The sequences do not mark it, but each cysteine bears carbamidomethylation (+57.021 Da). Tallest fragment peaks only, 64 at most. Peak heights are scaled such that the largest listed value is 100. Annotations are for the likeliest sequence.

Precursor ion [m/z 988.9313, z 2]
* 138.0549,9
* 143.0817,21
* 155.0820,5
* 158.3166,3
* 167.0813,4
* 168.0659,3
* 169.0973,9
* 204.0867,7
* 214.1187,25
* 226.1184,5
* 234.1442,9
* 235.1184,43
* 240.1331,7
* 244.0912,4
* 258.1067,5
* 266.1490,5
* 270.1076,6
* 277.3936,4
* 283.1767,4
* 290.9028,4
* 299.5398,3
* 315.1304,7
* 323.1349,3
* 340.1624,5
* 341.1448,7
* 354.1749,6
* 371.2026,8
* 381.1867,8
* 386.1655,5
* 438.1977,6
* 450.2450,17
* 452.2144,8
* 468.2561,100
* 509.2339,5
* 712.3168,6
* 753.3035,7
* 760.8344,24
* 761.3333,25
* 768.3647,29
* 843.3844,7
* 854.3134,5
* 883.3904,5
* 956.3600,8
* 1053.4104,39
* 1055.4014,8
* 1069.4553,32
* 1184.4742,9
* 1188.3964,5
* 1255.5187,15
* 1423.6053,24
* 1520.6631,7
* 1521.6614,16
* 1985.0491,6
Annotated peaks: {"234.1442": "y2 +SK", "371.2026": "y3 +H", "468.2561": "y4 +P", "768.3647": "y7 +GQD", "883.3904": "y8 +D", "1069.4553": "y10 +GE", "1184.4742": "y11 +D", "1255.5187": "y12 +A", "1423.6053": "y14 +PA", "1520.6631": "y15 +P", "760.8344": "y15²⁺", "143.0817": "b2 +AA", "214.1187": "b3 +A", "354.1749": "y3-NH3", "450.2450": "y4-H2O", "155.0820": "int(GP)", "169.0973": "int(PA)", "235.1184": "int(PH)", "240.1331": "int(PAA)", "244.0912": "int(QD)", "258.1067": "int(AAD)", "266.1490": "int(PPA)", "270.1076": "int(DGP)", "315.1304": "int(AADG)", "341.1448": "int(QDP)", "452.2144": "int(PPAAD)", "509.2339": "int(PPAADG)", "761.3333": "y15²⁺ iso1"}
Best candidate: AAAADGPPAADGEDGQDPHSK, 99%
Formula: C80H121N25O34 | Precursor error: -1.4 ppm | Intensity explained: 72% | Bond coverage: 12 of 20 | Protein match: Thioredoxin domain-containing protein 5 (TXNDC5, Q8NBS9) | Residues: 43-63 | Organism: Homo sapiens | Observed mass: 1975.848 Da | Stretches of unproven order: A4-G6, P8-A9, G12-E13, G15-D17, S20-K21

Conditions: The biological source of the sample is Homo sapiens. Conditions of this sample: material: colon mucosa biopsy; clinical group: rheumatoid arthritis, gastrointestinal healthy; method: label-free LC-MS/MS, Q Exactive Plus, positive DDA. Note that fragmentation was by HCD.